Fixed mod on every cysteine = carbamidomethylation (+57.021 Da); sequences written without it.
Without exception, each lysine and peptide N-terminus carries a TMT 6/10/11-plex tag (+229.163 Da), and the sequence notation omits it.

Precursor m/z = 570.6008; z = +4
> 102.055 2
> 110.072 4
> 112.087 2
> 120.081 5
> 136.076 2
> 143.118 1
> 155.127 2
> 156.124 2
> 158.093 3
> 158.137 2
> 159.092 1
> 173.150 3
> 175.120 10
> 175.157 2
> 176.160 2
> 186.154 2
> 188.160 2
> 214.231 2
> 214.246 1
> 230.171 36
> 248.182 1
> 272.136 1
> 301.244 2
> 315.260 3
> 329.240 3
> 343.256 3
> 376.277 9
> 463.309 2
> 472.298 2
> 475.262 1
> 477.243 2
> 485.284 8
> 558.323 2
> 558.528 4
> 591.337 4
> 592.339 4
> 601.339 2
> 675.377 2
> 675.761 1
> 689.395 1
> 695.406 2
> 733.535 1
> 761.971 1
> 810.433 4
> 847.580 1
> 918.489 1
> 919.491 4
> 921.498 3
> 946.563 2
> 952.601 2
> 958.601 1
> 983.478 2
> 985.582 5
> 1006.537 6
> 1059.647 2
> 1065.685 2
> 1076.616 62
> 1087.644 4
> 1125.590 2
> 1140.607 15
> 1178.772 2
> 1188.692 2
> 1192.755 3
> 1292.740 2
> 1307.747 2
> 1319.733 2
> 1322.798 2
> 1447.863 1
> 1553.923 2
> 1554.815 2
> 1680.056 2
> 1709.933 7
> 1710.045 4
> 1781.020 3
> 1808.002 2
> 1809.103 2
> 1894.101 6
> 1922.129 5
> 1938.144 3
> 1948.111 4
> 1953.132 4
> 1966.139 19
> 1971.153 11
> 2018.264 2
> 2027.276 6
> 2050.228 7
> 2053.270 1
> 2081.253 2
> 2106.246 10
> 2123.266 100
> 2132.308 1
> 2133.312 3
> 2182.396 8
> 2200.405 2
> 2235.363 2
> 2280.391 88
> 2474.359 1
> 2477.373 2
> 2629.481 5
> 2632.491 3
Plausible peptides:
* LEEKETMLNKK [fairly high]
Formula: C90[13C]16H183N19[15N]4O28S
Monoisotopic mass: 2278.3742 Da
Matched intensity: 12%
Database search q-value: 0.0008
Residues the ladder does not order: none
Ion assignments: {"102.06": "imm E", "230.17": "intact tag", "315.26": "a1", "343.26": "b1", "376.28": "y1", "472.30": "b2", "601.34": "b3", "733.54": "y2", "847.58": "y3", "958.60": "b4", "1059.65": "a5", "1087.64": "b5", "1188.69": "b6", "1192.76": "y6", "1319.73": "b7"}

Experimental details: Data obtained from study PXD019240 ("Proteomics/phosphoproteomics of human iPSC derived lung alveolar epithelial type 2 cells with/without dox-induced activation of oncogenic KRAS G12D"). The biological source of the sample is Homo sapiens. Recorded for this sample: strain: iPSC line with NKX2-1 GFP and SFTPC tdTomato reporters; material: iPSC-derived alveolar epithelial type 2 cells; genotype: doxycycline-inducible KRAS G12D in AAVS1; extract: whole proteome; tmt mix: doxycycline vs vehicle. The sample was digested using trypsin. Data acquired on Q Exactive HF-X. Fragments with a clear isotope pattern were recalculated as singly charged ions.